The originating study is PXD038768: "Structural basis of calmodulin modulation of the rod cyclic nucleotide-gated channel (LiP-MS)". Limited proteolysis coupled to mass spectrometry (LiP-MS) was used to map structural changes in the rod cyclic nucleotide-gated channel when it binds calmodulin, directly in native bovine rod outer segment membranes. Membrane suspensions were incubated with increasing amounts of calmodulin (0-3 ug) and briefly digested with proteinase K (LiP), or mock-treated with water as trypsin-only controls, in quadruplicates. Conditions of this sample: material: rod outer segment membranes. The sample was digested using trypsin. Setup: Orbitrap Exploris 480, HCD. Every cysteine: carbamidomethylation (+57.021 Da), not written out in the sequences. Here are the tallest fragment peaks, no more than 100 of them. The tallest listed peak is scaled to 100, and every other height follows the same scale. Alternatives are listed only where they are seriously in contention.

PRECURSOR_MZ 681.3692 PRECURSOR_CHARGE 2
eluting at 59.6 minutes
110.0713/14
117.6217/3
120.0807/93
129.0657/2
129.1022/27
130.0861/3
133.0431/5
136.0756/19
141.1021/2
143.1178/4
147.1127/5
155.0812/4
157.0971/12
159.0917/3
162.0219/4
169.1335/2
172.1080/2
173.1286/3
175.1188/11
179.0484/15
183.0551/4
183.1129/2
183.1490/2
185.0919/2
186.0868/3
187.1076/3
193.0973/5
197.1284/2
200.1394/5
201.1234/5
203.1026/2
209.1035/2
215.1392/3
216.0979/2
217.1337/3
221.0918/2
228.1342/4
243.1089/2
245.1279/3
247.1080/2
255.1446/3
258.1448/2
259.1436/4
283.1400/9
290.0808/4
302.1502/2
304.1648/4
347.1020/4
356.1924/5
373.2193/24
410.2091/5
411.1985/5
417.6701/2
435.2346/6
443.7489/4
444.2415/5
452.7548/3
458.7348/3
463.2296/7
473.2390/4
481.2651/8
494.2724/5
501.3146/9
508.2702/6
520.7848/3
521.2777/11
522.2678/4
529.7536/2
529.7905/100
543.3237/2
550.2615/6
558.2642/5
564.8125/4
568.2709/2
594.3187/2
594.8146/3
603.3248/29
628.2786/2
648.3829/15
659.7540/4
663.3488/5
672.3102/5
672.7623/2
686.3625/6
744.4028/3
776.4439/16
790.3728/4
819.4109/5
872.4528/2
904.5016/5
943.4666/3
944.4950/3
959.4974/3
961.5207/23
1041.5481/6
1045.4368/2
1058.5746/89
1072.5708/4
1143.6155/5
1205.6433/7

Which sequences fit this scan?
GVFPGQQFKPTR
Chance of being right: 0.99

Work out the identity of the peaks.
ion	m/z
y1	175.1188
y3	373.2193
y4	501.3146
y5	648.3829
y6	776.4439
y7	904.5016
y7^2+	452.7548
y8	961.5207
y8^2+	481.2651
y9	1058.5746
y9^2+	529.7905
y10	1205.6433
y10^2+	603.3248
b2	157.0971
b3	304.1648
b11^2+	594.3187
y2-17	259.1436
y3-17	356.1924
y7-18^2+	443.7489
y7-17^2+	444.2415
y8-17	944.4950
y9-17	1041.5481
y9-18^2+	520.7848
y9-17^2+	521.2777
y10-17^2+	594.8146
a2	129.1022
int. PG	155.0812
int. GQ	186.0868
int. FP-28	217.1337
int. FP	245.1279
int. PGQ	283.1400
int. FPG	302.1502
int. PGQQ	411.1985
int. PGQQF	558.2642
int. PGQQFK	686.3625
imm F	120.0807